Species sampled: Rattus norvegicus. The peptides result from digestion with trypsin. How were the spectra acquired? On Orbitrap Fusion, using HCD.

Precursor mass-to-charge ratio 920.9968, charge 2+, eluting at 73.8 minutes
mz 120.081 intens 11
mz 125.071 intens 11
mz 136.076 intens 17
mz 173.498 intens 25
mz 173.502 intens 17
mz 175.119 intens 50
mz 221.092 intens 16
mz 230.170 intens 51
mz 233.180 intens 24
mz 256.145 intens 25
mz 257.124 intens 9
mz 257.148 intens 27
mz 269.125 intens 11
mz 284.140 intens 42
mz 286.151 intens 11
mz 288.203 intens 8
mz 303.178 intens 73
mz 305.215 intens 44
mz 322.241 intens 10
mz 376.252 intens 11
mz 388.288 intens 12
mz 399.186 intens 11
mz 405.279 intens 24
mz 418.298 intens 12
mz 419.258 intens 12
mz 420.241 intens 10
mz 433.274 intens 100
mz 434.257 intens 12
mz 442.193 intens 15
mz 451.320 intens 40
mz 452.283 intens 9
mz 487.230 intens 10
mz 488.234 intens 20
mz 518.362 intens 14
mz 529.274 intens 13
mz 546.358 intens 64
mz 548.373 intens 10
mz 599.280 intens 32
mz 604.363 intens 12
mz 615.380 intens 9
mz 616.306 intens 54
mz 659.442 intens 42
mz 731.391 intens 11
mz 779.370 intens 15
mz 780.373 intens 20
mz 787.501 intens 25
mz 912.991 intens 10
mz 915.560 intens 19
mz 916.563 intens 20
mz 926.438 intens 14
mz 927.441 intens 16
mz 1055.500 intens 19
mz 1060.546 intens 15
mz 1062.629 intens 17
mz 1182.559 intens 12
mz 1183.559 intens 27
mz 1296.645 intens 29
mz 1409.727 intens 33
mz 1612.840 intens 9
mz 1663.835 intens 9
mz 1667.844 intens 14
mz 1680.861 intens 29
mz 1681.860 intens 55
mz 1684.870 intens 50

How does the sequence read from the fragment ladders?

Precursor: m/z 920.9968; charge: 2+; neutral mass: 1839.979 Da.

Series: y; read from: C-terminus; start: water plus a proton (19.018):
y1 175.119: +156.101 = R
y2 303.178: +128.059 = Q
y? 616.306: +313.128 = a gap that this step does not resolve
y? 779.370: +163.064 = Y
y? 926.438: +147.068 = F
y? 1182.559: +256.121 = a mass that would fit Q + Q
Final y -> MH+: 658.43 = a gap that this step does not resolve

From the N-terminus, the b series, with one proton (1.007) as its origin:
b1 433.274: +432.267 = Q with the terminal +304.21
b2 546.358: +113.084 = L/I
b3 659.442: +113.084 = L/I
b4 787.501: +128.059 = Q
b5 915.560: +128.059 = Q
b6 1062.629: +147.069 = F

The steps fix [+304.2071]-QLLQQFY[gap 313.128]QR, where a mass stands for residues that they leave open. Any L could be I.

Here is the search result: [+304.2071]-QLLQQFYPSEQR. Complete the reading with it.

Gap 313.128 -> PSE (313.127)
Calculated mass 1839.980 Da; observed 1839.979 Da.

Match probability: 99%
Peak annotations:
120.081 F immonium
136.076 Y immonium
175.119 y1
286.151 y2-NH3
303.178 y2
305.215 tag ion
405.279 a1
433.274 b1
442.193 int PSEQ
518.362 a2
546.358 b2
599.280 y5-NH3
616.306 y5
659.442 b3
779.370 y6
787.501 b4
915.560 b5
916.563 b5 13C
926.438 y7
927.441 y7 13C
1062.629 b6
1182.559 y9